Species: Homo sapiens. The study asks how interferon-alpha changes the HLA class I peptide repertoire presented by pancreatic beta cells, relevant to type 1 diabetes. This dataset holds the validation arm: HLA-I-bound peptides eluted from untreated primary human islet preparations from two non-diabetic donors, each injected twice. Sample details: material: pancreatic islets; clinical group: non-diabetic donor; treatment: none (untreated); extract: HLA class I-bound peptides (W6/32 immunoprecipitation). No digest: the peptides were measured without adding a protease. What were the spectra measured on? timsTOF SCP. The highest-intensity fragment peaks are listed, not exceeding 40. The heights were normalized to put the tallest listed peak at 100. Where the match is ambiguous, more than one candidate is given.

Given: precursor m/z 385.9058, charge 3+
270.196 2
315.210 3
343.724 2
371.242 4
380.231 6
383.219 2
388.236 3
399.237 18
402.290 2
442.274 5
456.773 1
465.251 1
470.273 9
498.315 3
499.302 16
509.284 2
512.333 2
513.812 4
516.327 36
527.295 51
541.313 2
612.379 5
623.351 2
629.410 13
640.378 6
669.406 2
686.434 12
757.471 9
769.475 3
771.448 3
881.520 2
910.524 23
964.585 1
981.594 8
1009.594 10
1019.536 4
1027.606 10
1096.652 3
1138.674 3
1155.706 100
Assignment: RLEAGLNRVK (confidence 0.99)
Molecular formula: C49H90N18O14; Theoretical neutral mass: 1154.6884 Da; Precursor error: +6.2 ppm; Explained intensity: 88%; Bonds covered: 7 of 9; Source protein: Guanine nucleotide-binding protein G(I)/G(S)/G(O) subunit gamma-5 (GNG5, P63218); Position in protein: 18-27
Labelled peaks:
mz,ion
270.20,b2
315.21,y5^2+
343.72,y6^2+
371.24,a3
380.23,p-NH3^3+
399.24,b3
442.27,a4
470.27,b4
498.32,y4-H2O
499.30,y4-NH3
509.28,b5-H2O
516.33,y4
527.30,b5
612.38,y5-NH3
623.35,b6-NH3
629.41,y5
640.38,b6
669.41,y6-NH3
686.43,y6
757.47,y7
910.52,b8
981.59,y9-H2O
1009.59,b9
1155.71,p